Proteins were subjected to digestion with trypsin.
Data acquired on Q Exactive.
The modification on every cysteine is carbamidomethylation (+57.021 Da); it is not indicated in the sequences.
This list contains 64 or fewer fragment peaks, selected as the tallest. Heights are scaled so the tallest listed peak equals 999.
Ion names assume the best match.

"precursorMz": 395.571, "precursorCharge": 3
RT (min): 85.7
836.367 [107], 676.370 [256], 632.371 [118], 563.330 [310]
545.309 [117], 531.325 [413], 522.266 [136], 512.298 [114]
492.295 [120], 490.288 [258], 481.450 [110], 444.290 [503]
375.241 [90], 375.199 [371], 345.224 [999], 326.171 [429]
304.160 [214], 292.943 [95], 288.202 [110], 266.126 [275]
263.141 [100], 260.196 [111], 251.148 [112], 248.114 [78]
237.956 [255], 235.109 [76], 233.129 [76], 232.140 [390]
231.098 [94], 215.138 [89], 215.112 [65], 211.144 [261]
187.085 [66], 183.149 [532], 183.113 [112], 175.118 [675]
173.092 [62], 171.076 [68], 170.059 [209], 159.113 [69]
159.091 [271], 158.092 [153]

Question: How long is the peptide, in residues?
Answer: The peptide has 11 residues.

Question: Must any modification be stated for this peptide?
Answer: No, none to report.

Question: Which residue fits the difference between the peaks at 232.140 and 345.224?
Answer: The match is leucine or isoleucine (L/I): gap 113.084, residue mass 113.084.

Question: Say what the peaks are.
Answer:
* 345.224 = y3
* 175.118 = y1
* 444.290 = y4
* 326.171 = PID internal
* 531.325 = y5
* 232.140 = y2
* 211.144 = b2-NH3
* 158.092 = y1-NH3
* 632.371 = y6
* 215.112 = y2-NH3

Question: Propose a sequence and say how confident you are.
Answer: KVPIDTSVLGR (almost certain, 99%)

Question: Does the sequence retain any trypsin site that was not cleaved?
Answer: 1 altogether: after K1.

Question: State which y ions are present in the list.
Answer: y1, y2, y3, y4, y5 and y6.

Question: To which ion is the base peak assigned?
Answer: The identity of the m/z 345.224 peak is y3: the last 3 residues (LGR), charge 1+.

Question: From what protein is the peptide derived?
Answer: Glutamate synthase [NADPH] large chain (gltB, Q9HUD5), residues 122 to 132.